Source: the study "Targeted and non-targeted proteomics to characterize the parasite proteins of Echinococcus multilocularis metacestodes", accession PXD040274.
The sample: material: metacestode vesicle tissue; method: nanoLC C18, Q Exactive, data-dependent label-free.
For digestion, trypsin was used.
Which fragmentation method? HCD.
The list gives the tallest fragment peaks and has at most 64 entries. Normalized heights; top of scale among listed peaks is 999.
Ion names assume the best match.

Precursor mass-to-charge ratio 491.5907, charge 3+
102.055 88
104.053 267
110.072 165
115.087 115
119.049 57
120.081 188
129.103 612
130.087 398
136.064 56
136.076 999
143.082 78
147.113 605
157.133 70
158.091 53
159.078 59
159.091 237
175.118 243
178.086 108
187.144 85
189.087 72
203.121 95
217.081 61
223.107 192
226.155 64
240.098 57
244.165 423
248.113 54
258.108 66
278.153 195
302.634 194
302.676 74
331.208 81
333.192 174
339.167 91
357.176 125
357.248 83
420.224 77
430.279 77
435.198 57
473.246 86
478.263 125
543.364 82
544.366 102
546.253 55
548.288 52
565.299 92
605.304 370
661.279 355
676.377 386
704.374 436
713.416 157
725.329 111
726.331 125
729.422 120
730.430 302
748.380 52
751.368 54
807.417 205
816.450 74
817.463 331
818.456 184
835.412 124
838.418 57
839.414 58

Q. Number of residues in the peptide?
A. A total of 13 residues.

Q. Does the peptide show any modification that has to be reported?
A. No modifications to list.

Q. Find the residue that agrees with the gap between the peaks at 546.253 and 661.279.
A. The difference is 115.026, which corresponds to aspartate (D), residue mass 115.027.

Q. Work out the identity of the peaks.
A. 147.113 (y1), 244.165 (y2), 357.248 (y3), 713.416 (y6), 546.253 (b5), 661.279 (b6), 129.103 (y1-H2O), 130.087 (y1-NH3), 226.155 (y2-H2O), 102.055 (imm(E))

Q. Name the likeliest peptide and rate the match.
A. KSESNDVEQVLPK
Conf.: 0.99

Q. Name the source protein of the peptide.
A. Dynactin subunit (EmuJ_000871600, A0A068YCT6), residues 33 to 45.

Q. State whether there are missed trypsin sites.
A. Count: 1. Location: after K1.

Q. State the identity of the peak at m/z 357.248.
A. For m/z 357.248, the assignment is y3: the last 3 residues (LPK), charge 1+.

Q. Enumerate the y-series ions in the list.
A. y1, y2, y3 and y6.